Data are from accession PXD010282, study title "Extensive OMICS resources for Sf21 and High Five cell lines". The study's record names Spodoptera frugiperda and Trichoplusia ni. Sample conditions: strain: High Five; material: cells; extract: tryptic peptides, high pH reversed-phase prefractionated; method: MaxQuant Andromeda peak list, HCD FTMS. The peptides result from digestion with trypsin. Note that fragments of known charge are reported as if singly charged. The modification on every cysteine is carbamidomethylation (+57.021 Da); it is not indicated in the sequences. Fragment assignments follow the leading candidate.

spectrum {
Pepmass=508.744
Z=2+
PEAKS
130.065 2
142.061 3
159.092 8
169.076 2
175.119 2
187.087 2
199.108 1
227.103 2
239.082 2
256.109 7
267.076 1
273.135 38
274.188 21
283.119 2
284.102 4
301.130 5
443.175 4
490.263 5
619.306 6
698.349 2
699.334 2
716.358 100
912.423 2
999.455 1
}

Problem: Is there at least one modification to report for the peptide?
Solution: No modifications to list.

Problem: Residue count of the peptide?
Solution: A total of 8 residues.

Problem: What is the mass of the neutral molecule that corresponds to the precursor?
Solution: Taking the proton mass 1.00728 off the m/z and then multiplying by 2 gives 1015.473 Da.

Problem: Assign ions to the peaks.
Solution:
175.12: y1
274.19: y2
490.26: y4
619.31: y5
716.36: y6
301.13: b2
698.35: y6-H2O
699.33: y6-NH3
283.12: b2-H2O
284.10: b2-NH3
273.14: a2
199.11: int(PE-CO)
227.10: int(PE)
443.18: int(PETD)
159.09: imm W

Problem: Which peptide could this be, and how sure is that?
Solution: NWPETDVR (confidence 99%)

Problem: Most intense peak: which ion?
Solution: What appears at m/z 716.358 is y6, namely the last 6 residues (PETDVR), charge 1+.

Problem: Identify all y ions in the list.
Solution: y1, y2, y4, y5 and y6.